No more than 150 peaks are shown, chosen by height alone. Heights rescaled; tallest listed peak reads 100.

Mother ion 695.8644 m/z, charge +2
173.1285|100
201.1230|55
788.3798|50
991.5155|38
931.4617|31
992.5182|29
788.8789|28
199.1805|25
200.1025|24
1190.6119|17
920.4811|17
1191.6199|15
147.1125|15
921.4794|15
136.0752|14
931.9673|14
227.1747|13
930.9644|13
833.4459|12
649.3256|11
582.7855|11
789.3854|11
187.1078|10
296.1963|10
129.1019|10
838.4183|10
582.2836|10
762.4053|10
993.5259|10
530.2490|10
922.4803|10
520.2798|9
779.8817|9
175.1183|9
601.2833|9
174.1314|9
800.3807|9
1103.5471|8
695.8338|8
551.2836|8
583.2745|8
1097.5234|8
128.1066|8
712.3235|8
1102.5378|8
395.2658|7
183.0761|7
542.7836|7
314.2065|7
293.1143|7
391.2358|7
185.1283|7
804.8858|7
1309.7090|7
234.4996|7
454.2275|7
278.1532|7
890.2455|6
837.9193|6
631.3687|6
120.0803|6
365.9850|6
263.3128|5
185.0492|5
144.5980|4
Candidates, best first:
#1 TVAQASALEEIMK (prob. 99%)
Theoretical neutral mass: 1389.7174 Da; Precursor mass error: -2.2 ppm; Bonds covered: 10 of 12; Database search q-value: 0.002; Precursor neutral mass: 1389.714 Da; Residues the ladder does not order: T1-V2, A3-Q4
Peak labels: 147.1125 [y1] | 278.1532 [y2] | 391.2358 [y3] | 520.2798 [y4] | 649.3256 [y5] | 762.4053 [y6] | 833.4459 [y7] | 920.4811 [y8] | 991.5155 [y9] | 1190.6119 [y11] | 201.1230 [b2] | 129.1019 [y1-H2O] | 1102.5378 [y10-NH3] | 551.2836 [y10-H2O(2+)] | 454.2275 [b5-NH3] | 173.1285 [a2] | 185.1283 [int(AL)] | 200.1025 [int(AQ)] | 174.1314 [a2 iso1] | 921.4794 [y8 iso1] | 922.4803 [y8 iso2] | 992.5182 [y9 iso1] | 993.5259 [y9 iso2] | 1103.5471 [y10-NH3 iso1] | 1191.6199 [y11 iso1]

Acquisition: Proteins were subjected to digestion with trypsin. Instrument and fragmentation method: Q Exactive HF, HCD.